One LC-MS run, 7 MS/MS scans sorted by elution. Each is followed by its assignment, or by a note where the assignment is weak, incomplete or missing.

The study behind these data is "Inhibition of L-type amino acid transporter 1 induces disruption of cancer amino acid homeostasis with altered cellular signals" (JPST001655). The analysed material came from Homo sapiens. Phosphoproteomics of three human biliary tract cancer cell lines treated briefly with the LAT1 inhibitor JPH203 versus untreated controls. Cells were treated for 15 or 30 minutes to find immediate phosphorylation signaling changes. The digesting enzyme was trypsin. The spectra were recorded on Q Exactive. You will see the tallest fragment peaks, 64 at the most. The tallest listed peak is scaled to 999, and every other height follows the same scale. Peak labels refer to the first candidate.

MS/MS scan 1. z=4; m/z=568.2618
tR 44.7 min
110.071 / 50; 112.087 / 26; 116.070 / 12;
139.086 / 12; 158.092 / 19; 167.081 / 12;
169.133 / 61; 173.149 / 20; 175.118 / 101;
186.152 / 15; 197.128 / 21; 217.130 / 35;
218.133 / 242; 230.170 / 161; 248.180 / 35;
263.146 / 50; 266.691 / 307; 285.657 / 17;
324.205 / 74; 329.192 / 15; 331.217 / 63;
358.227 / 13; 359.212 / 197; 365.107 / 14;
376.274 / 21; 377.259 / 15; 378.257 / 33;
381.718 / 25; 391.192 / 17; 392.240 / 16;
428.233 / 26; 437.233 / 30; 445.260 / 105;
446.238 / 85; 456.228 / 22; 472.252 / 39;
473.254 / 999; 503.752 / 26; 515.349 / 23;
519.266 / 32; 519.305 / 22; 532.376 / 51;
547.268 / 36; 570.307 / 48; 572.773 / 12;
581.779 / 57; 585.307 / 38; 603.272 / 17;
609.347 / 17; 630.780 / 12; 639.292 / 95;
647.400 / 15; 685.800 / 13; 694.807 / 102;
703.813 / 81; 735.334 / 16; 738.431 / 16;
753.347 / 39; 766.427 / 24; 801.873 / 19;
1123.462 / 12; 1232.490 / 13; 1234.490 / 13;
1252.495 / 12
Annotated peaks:
m/z 175.12: y1 +R
m/z 532.38: y2 +K[+229.1629]
m/z 266.69: y2^2
m/z 647.40: y3 +D
m/z 324.21: y3^2
m/z 381.72: y4^2 +D
m/z 446.24: y5^2 +E
m/z 503.75: y6^2 +D
m/z 547.27: y7^2 +S
m/z 359.21: b1 +[+229.1629]-E
m/z 473.25: b2 +N
m/z 570.31: b3 +P
m/z 766.43: b5 +PV
m/z 158.09: y1-17
m/z 515.35: y2-17
m/z 437.23: y5-18^2
m/z 581.78: y8-98^2
m/z 639.29: y9-98^2
m/z 703.81: y10-98^2
m/z 753.35: y11-98^2
m/z 801.87: y12-98^2
m/z 456.23: b2-17
m/z 331.22: a1
m/z 445.26: a2
m/z 738.43: a5
m/z 169.13: internal PV-28
m/z 197.13: internal PV
m/z 112.09: imm. R-17
m/z 230.17: intact tag
Peptide candidates:
1) [+229.1629]-ENPPVEDS[+79.9663]SDEDDK[+229.1629]R (0.90)
2) [+229.1629]-ENPPVEDSS[+79.9663]DEDDK[+229.1629]R (0.05)
Positional isomers that this scan does not fully resolve.
Precursor mass error: +1.2 ppm

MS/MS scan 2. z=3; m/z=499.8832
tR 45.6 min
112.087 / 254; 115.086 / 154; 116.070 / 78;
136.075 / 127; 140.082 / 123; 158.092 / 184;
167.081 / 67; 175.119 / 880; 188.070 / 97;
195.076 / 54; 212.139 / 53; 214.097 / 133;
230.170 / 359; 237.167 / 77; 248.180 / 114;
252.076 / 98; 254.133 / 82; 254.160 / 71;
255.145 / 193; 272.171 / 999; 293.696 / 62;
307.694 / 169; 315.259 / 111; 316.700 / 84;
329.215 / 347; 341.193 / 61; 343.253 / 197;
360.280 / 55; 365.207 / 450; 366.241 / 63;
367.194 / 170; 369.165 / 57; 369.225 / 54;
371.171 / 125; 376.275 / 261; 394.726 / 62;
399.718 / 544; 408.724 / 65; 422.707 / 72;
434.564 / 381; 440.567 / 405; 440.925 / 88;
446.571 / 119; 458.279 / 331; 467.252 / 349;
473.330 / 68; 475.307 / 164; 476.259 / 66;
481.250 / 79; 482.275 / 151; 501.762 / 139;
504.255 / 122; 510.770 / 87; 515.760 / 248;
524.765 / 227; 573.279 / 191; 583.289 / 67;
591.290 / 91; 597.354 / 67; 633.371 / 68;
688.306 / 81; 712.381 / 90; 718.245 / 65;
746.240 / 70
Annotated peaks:
m/z 175.12: y1 +R
m/z 272.17: y2 +P
m/z 343.25: b1 +[+229.1629]-I
m/z 458.28: b2 +D
m/z 307.69: b3^2 +R
m/z 365.21: b4^2 +D
m/z 158.09: y1-17
m/z 254.16: y2-18
m/z 255.15: y2-17
m/z 341.19: y3-98
m/z 504.26: y4-98
m/z 597.35: b3-17
m/z 712.38: b4-17
m/z 399.72: b5-98^2
m/z 481.25: b6-98^2
m/z 315.26: a1
m/z 112.09: imm. R-17
m/z 136.08: imm. Y
m/z 230.17: intact tag
Peptide candidates:
1) [+229.1629]-IDRDS[+79.9663]YS[+79.9663]PR (0.99)
Precursor mass error: +0.9 ppm

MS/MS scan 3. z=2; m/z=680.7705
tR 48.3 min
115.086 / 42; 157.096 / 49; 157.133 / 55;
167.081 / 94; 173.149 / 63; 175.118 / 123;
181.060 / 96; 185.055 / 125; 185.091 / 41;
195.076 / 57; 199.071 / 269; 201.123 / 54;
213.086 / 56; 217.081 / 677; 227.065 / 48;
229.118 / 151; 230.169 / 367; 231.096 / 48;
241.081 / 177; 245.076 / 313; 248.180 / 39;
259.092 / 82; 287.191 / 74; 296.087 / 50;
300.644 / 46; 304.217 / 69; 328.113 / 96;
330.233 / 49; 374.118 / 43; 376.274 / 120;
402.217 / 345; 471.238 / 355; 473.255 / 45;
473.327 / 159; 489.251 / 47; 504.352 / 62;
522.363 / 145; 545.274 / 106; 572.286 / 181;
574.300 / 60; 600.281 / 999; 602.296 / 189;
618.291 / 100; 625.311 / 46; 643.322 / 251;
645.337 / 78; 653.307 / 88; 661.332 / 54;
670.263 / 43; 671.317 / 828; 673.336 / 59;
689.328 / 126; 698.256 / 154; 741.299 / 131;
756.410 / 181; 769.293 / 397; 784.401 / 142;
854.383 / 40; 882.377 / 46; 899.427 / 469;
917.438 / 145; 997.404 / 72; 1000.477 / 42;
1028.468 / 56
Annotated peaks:
m/z 287.19: b1 +[+229.1629]-G
m/z 402.22: b2 +D
m/z 698.26: b4 +S[+79.9663]E
m/z 769.29: b5 +A
m/z 882.38: b6 +L
m/z 997.40: b7 +D
m/z 217.08: y2-18
m/z 471.24: b3-98
m/z 600.28: b4-98
m/z 671.32: b5-98
m/z 784.40: b6-98
m/z 899.43: b7-98
m/z 1028.47: b8-98
m/z 670.26: a4
m/z 741.30: a5
m/z 854.38: a6
m/z 201.12: internal LD-28
m/z 227.07: internal DE-18
m/z 229.12: internal LD
m/z 231.10: internal EE-28
m/z 241.08: internal EE-18
m/z 245.08: internal DE
m/z 259.09: internal EE
m/z 374.12: internal DEE
m/z 230.17: intact tag
Peptide candidates:
1) [+229.1629]-GDS[+79.9663]EALDEES (0.99)
Precursor mass error: -1.3 ppm

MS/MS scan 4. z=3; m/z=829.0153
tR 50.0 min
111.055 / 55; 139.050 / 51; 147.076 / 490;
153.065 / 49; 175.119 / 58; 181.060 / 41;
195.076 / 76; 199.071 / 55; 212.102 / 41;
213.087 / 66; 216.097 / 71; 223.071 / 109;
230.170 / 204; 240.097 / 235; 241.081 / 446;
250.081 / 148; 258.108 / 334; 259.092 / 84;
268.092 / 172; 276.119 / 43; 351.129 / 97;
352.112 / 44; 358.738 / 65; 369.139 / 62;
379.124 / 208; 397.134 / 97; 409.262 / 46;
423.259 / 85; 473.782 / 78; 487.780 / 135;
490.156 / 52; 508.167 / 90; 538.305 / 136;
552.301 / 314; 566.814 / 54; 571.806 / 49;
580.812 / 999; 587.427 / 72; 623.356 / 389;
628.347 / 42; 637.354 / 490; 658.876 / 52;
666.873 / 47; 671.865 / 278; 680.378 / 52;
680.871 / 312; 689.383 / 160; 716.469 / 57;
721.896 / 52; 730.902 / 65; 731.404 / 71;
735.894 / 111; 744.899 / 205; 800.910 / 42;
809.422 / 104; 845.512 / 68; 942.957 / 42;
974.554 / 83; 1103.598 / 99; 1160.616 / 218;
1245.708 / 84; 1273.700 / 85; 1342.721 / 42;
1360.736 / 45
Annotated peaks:
m/z 175.12: y1 +R
m/z 587.43: b1 +[+229.1629]-K[+229.1629]
m/z 716.47: b2 +E
m/z 358.74: b2^2
m/z 845.51: b3 +E
m/z 423.26: b3^2
m/z 974.55: b4 +E
m/z 487.78: b4^2
m/z 230.17: intact tag
Peptide candidates:
1) [+229.1629]-K[+229.1629]EEEDDY[+79.9663]EAASDFY[+79.9663]R (0.75)
2) [+229.1629]-K[+229.1629]EEEDDY[+79.9663]EAAS[+79.9663]DFYR (0.10)
Positional isomers that this scan does not fully resolve.

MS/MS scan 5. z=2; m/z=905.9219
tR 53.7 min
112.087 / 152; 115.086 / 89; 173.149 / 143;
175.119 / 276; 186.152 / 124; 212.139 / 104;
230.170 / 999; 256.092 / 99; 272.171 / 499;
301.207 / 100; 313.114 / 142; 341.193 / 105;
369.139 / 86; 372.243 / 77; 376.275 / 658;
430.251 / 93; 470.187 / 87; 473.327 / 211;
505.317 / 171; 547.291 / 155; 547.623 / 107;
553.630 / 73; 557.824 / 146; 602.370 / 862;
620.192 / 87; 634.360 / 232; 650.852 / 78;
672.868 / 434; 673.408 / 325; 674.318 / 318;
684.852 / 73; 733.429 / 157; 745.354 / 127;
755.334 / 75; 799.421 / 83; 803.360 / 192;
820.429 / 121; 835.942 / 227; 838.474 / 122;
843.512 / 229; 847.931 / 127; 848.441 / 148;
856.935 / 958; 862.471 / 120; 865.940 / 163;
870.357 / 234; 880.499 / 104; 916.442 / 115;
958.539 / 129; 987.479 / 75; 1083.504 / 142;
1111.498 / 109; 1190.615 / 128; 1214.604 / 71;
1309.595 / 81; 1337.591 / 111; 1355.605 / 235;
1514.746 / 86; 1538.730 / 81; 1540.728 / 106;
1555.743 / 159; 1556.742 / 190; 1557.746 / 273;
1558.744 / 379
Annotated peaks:
m/z 376.28: y1 +K[+229.1629]
m/z 505.32: y2 +E
m/z 602.37: y3 +P
m/z 673.41: y4 +A
m/z 843.51: y6 +GL
m/z 958.54: y7 +D
m/z 557.82: y8^2 +R
m/z 672.87: y10^2 +TE
m/z 369.14: b4-98
m/z 470.19: b5-98
m/z 755.33: b7-98
m/z 870.36: b8-98
m/z 1111.50: b11-98
m/z 1337.59: b13-98
m/z 856.94: precursor-98^2
m/z 112.09: imm. R-17
m/z 230.17: intact tag
Peptide candidates:
1) [+42.0106]-AAS[+79.9663]DTERDGLAPEK[+229.1629] (0.85)
2) [+42.0106]-AASDT[+79.9663]ERDGLAPEK[+229.1629] (0.15)
Positional isomers that this scan does not fully resolve.
Precursor mass error: -3.1 ppm

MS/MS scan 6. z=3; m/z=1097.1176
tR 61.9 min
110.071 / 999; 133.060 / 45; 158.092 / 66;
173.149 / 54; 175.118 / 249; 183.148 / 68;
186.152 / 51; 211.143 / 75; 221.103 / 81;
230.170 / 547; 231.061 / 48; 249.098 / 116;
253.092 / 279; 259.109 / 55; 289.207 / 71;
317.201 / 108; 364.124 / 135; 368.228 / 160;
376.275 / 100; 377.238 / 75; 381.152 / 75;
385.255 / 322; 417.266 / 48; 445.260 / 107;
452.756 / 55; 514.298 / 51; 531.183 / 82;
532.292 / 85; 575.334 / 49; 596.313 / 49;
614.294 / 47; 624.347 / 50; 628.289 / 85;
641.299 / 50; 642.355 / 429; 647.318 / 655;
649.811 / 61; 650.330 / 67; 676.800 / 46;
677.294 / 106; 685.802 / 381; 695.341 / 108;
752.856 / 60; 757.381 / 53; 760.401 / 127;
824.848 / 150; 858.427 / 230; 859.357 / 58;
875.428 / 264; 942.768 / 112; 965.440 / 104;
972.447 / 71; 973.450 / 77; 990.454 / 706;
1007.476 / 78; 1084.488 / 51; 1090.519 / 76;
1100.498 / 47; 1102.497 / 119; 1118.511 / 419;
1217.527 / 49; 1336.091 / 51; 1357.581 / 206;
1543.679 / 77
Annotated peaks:
m/z 175.12: y1 +R
m/z 385.26: y3 +PL
m/z 514.30: y4 +E
m/z 642.36: y5 +Q
m/z 757.38: y6 +D
m/z 858.43: y7 +T
m/z 973.45: y8 +D
m/z 1102.50: y9 +E
m/z 1217.53: y10 +D
m/z 317.20: b1 +[+229.1629]-S
m/z 445.26: b2 +Q
m/z 532.29: b3 +S
m/z 647.32: b4 +D
m/z 760.40: b5 +L
m/z 875.43: b6 +D
m/z 990.45: b7 +D
m/z 1118.51: b8 +Q
m/z 628.29: b9^2 +H
m/z 685.80: b10^2 +D
m/z 824.85: b12^2 +YD
m/z 158.09: y1-17
m/z 368.23: y3-17
m/z 624.35: y5-18
m/z 1084.49: y9-18
m/z 1357.58: y12-98
m/z 1543.68: y14-98
m/z 972.45: b7-18
m/z 1100.50: b8-18
m/z 676.80: b10-18^2
m/z 677.29: b10-17^2
m/z 859.36: b13-18^2
m/z 289.21: a1
m/z 417.27: a2
m/z 1090.52: a8
m/z 183.15: internal PL-28
m/z 211.14: internal PL
m/z 231.06: internal DD
m/z 253.09: internal HD
m/z 381.15: internal DQH
m/z 531.18: internal HDYD
m/z 110.07: imm. H
m/z 230.17: intact tag
Peptide candidates:
1) [+229.1629]-SQSDLDDQHDYDSVAS[+79.9663]DEDTDQEPLR (0.60)
2) [+229.1629]-SQSDLDDQHDYDS[+79.9663]VASDEDTDQEPLR (0.35)
Positional isomers that this scan does not fully resolve.

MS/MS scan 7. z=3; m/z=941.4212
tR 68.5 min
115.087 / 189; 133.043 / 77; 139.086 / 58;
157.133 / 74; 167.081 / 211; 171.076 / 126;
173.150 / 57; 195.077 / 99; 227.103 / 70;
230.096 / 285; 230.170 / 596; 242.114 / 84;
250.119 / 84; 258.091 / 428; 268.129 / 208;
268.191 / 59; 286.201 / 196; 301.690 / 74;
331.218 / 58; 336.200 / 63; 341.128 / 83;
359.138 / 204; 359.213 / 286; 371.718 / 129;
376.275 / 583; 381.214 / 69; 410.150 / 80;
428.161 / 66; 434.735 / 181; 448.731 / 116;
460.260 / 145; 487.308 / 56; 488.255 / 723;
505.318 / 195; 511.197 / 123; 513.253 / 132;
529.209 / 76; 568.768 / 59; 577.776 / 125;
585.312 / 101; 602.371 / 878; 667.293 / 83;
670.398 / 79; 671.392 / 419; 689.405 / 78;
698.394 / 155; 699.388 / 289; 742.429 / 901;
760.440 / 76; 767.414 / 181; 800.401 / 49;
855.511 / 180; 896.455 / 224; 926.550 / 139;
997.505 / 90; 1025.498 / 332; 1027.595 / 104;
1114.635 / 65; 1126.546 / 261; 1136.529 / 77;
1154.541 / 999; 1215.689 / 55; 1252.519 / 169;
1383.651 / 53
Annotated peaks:
m/z 376.28: y1 +K[+229.1629]
m/z 505.32: y2 +E
m/z 602.37: y3 +P
m/z 301.69: y3^2
m/z 359.21: b1 +[+229.1629]-E
m/z 488.26: b2 +E
m/z 585.31: b3 +P
m/z 698.39: b4 +L
m/z 1252.52: b8
m/z 487.31: y2-18
m/z 671.39: y4-98
m/z 336.20: y4-98^2
m/z 742.43: y5-98
m/z 371.72: y5-98^2
m/z 855.51: y6-98
m/z 926.55: y7-98
m/z 1027.60: y8-98
m/z 1114.64: y9-98
m/z 1215.69: y10-98
m/z 767.41: b5-98
m/z 896.46: b6-98
m/z 1025.50: b7-98
m/z 1154.54: b8-98
m/z 331.22: a1
m/z 460.26: a2
m/z 670.40: a4
m/z 227.10: internal EP
m/z 230.10: internal PC[+57.0215]-28
m/z 258.09: internal PC[+57.0215]
m/z 341.13: internal PC[+57.0215]T-18
m/z 359.14: internal PC[+57.0215]T
m/z 133.04: imm. C(cam)
m/z 230.17: intact tag
Peptide candidates:
1) [+229.1629]-EEPLS[+79.9663]EEEPC[+57.0215]TSTAIAS[+79.9663]PEK[+229.1629] (0.99)
Precursor mass error: -0.2 ppm